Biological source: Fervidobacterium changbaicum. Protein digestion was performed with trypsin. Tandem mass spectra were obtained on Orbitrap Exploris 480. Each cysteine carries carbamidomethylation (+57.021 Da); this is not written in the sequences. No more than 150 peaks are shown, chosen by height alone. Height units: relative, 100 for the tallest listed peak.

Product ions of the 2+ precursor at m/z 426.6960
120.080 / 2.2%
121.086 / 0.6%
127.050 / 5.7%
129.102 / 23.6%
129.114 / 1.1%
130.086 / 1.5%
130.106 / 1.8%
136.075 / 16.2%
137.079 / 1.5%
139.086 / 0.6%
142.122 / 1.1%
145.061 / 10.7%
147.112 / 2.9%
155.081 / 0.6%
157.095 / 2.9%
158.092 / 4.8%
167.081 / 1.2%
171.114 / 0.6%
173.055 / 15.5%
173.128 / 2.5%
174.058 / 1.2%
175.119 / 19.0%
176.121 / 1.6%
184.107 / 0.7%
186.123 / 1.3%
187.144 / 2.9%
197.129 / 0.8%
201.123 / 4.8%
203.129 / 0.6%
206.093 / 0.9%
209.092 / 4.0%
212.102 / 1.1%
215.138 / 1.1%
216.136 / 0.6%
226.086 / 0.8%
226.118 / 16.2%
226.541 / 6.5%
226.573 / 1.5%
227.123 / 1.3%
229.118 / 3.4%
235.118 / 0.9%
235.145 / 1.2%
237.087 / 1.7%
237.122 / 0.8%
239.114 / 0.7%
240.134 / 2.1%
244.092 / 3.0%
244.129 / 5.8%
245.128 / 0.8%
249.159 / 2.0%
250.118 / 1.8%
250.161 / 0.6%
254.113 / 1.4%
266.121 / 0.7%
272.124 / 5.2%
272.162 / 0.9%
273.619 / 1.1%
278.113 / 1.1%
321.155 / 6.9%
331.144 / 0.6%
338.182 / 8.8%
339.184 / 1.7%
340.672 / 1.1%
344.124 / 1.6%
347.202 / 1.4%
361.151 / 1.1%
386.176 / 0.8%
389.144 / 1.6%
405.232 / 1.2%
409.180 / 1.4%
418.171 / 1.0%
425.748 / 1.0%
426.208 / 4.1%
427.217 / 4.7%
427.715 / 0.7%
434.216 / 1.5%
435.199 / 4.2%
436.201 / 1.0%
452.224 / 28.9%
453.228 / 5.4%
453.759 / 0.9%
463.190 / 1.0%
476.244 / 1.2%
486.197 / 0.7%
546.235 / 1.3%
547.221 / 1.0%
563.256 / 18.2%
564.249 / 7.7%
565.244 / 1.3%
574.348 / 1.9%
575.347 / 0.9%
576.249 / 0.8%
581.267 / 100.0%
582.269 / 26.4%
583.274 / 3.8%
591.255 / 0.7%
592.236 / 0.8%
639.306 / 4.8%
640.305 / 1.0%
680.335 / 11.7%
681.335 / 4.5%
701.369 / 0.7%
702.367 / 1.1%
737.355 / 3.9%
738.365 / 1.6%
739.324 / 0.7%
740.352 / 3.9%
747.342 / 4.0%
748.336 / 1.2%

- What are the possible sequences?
  DGVENYR
Chance of being right: 99%
Alternative assignments: none found

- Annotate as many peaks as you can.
  m/z 129.102: int. GV-CO
m/z 129.114: immonium R
m/z 130.106: int. GV-CO 13C
m/z 136.075: immonium Y
m/z 137.079: immonium Y 13C
m/z 145.061: a2
m/z 157.095: int. GV
m/z 158.092: y1-NH3
m/z 173.055: b2
m/z 174.058: b2 13C
m/z 175.119: y1
m/z 176.121: y1 13C
m/z 201.123: int. VE-CO
m/z 229.118: int. VE
m/z 244.092: int. EN
m/z 244.129: a3
m/z 250.118: int. NY-CO
m/z 254.113: b3-H2O
m/z 272.124: b3
m/z 278.113: int. NY
m/z 321.155: y2-NH3
m/z 338.182: y2
m/z 339.184: y2 13C
m/z 340.672: y5 2+
m/z 434.216: y3-H2O
m/z 435.199: y3-NH3
m/z 436.201: y3-NH3 13C
m/z 452.224: y3
m/z 453.228: y3 13C
m/z 563.256: y4-H2O
m/z 581.267: y4
m/z 582.269: y4 13C
m/z 583.274: y4 13C2
m/z 680.335: y5
m/z 681.335: y5 13C
m/z 737.355: y6

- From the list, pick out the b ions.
  b2 and b3.

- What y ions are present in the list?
  y1, y2, y3, y4, y5 and y6.